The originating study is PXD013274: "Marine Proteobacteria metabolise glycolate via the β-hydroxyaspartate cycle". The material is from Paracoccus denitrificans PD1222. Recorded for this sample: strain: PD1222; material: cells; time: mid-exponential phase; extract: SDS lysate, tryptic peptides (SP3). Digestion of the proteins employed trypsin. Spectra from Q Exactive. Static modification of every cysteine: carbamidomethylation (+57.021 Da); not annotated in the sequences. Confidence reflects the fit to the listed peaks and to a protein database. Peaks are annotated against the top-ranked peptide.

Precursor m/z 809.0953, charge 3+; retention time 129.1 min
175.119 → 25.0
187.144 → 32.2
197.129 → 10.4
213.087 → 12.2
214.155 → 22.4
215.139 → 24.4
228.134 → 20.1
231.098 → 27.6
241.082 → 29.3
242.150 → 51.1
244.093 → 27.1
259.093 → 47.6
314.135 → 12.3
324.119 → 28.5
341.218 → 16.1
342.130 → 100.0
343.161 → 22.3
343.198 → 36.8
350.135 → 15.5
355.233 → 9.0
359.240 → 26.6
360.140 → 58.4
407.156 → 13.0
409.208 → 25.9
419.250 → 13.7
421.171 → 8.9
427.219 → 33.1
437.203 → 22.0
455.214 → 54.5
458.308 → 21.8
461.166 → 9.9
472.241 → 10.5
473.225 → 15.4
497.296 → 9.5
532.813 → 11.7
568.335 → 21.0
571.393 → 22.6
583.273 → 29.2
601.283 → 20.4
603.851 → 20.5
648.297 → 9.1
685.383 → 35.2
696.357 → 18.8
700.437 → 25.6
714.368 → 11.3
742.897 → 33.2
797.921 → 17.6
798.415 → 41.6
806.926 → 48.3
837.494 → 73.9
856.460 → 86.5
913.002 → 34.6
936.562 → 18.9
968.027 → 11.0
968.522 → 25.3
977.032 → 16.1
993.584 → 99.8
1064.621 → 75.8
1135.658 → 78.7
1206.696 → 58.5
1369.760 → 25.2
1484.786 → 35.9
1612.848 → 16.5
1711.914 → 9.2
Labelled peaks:
mz,ion
175.12,y1
359.24,y3
458.31,y4
571.39,y5
700.44,y6
837.49,y7
419.25,y7^2
936.56,y8
993.58,y9
497.30,y9^2
1064.62,y10
532.81,y10^2
1135.66,y11
568.34,y11^2
1206.70,y12
603.85,y12^2
1369.76,y13
685.38,y13^2
1484.79,y14
742.90,y14^2
1612.85,y15
806.93,y15^2
1711.91,y16
856.46,y16^2
913.00,y17^2
977.03,y18^2
259.09,b2
360.14,b3
473.23,b4
601.28,b5
714.37,b6
797.92,y15-H2O^2
798.42,y15-NH3^2
968.03,y18-H2O^2
968.52,y18-NH3^2
241.08,b2-H2O
342.13,b3-H2O
455.21,b4-H2O
583.27,b5-H2O
696.36,b6-H2O
231.10,a2
187.14,int(TL-CO)
197.13,int(TL-H2O)
214.16,int(LQ-CO)
215.14,int(TL)
228.13,int(VQ)
242.15,int(LQ)
244.09,int(QD)
341.22,int(QIV)
343.16,int(VQD)
343.20,int(TLQ)
350.14,int(DYA)
355.23,int(LQI)
407.16,int(QDY)
421.17,int(DYAA)
472.24,int(ETLQ)
Peptide matches:
1. EETLQIVQDYAAAGVHEIVALR | 99%
Formula: C107H173N29O35
Precursor mass error: -0.3 ppm
Cleavages seen: 19 of 21
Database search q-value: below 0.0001